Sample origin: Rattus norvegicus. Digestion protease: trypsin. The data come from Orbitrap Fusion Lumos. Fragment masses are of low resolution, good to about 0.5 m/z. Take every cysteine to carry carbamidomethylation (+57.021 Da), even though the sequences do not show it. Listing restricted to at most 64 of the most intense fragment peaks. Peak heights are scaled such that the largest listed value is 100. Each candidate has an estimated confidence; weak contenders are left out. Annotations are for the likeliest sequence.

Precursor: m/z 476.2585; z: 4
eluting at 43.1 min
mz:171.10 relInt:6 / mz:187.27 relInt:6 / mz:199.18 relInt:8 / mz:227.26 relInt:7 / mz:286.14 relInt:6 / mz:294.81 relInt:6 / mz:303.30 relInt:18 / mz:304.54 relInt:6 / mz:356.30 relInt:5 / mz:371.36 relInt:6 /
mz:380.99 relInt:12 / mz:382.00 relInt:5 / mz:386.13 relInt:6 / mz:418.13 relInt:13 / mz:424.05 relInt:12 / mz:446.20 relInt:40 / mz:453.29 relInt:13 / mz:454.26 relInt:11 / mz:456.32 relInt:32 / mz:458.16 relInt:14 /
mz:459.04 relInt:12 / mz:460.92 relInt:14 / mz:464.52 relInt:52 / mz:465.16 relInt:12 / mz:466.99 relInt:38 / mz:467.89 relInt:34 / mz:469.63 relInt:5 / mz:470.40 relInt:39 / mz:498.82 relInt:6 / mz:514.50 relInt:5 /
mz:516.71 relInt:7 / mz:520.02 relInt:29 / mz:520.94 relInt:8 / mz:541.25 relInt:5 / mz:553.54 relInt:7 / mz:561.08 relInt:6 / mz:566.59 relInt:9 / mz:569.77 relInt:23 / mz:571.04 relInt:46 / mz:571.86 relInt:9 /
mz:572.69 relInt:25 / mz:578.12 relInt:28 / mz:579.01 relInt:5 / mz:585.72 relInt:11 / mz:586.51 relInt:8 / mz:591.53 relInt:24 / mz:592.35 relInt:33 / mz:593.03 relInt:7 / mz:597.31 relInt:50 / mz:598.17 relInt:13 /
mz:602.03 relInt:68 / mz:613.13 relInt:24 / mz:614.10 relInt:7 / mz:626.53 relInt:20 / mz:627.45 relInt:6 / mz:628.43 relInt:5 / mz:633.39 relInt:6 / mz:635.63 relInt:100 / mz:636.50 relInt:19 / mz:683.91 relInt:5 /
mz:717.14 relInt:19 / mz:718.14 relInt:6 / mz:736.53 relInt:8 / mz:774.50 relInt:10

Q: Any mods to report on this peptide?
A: No.

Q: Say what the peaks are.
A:
| m/z | ion |
|---|---|
| 514.50 | y8^2 |
| 571.04 | y9^2 |
| 635.63 | y10^2 |
| 424.05 | y10^3 |
| 717.14 | y11^2 |
| 578.12 | y14^3 |
| 597.31 | y15^3 |
| 171.10 | b2 |
| 470.40 | b5 |
| 633.39 | b6 |
| 683.91 | b12^2 |
| 456.32 | b12^3 |
| 626.53 | y10-H2O^2 |
| 453.29 | b5-NH3 |

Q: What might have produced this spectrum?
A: LGGQNYELHPEKYILK
Reliability: 0.99

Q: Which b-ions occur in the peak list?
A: b2, b5, b6 and b12.

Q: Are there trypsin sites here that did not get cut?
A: Missed after K12; count 1.